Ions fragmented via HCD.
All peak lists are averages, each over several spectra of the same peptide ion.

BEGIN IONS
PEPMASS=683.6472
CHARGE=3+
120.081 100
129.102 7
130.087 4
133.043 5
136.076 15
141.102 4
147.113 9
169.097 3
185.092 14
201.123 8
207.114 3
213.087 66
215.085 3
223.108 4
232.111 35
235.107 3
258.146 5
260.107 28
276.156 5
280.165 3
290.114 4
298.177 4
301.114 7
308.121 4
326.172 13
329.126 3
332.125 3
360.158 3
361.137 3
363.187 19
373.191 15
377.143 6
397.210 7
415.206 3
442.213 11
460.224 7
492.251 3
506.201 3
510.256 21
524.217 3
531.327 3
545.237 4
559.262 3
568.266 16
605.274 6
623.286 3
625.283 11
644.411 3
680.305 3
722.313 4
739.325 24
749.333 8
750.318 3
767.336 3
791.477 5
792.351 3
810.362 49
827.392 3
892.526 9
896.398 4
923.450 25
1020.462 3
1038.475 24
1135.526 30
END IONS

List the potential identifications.
C[Carbamidomethyl]VLSYG[Oxidation]AFPDIANDFSEK, 99%

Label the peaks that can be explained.
120.08 = immonium F, 213.09 = int PD, 810.36 = y(7), 232.11 = a(2), 1135.53 = y(10), 260.11 = b(2), 923.45 = y(8), 1038.48 = y(9), 739.33 = y(6), 510.26 = y(4), 363.19 = y(3), 568.27 = y(10)^2, 373.19 = b(3), 136.08 = immonium Y, 185.09 = int PD-CO, 326.17 = int PDI, 442.21 = b(4)-H2O, 625.28 = y(5), 147.11 = y(1), 201.12 = int LS, 749.33 = b(7)-H2O, 301.11 = int AND, 460.22 = b(4), 129.10 = y(1)-H2O, 397.21 = int PDIA, 377.14 = int NDF, 605.27 = b(5)-H2O, 258.15 = y(2)-H2O, 133.04 = a(1), 276.16 = y(2), 130.09 = y(1)-NH3, 308.12 = int YG[Oxidation]A, 896.40 = b(8)-H2O, 207.11 = int FS-CO, 235.11 = int FS, 492.25 = y(4)-H2O, 767.34 = b(7), 623.29 = b(5), 360.16 = int FPD, 792.35 = y(7)-H2O, 1020.46 = y(9)-H2O, 559.26 = y(10)-H2O^2

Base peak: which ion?
Ion: immonium F. m/z: 120.081. Corresponds to the immonium ion of phenylalanine.